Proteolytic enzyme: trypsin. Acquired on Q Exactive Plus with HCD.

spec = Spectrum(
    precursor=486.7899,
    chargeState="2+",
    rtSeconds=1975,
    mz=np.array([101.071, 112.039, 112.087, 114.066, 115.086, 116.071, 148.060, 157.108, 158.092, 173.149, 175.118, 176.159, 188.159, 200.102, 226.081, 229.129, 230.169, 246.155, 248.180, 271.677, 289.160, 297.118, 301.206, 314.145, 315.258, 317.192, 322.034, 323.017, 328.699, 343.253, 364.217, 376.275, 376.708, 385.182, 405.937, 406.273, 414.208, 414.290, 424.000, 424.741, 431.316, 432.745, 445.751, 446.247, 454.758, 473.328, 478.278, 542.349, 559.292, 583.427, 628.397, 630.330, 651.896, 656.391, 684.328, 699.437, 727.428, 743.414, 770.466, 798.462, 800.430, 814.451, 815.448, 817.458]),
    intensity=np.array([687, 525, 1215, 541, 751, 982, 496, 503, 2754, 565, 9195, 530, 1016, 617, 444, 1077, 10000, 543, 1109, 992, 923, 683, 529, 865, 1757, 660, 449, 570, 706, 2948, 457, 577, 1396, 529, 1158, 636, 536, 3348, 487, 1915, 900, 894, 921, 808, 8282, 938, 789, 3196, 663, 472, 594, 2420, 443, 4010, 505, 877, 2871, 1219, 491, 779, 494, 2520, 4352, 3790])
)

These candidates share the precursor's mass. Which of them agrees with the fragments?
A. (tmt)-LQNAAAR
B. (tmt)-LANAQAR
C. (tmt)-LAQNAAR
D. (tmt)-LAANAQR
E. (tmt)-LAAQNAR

Answer: C

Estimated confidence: confident, 99%
Annotation:
101.071  immonium Q
112.087  immonium R-NH3
157.108  y1-H2O
158.092  y1-NH3
175.118  y1
229.129  y2-NH3
230.169  cleaved tag
246.155  y2
314.145  AQN internal
315.258  a1
317.192  y3
343.253  b1
385.182  AQNA internal
414.208  y4-NH3
414.290  b2
478.278  precursor-NH3++
542.349  b3
559.292  y5
628.397  a4
630.330  y6
656.391  b4
699.437  a5
727.428  b5
770.466  a6
798.462  b6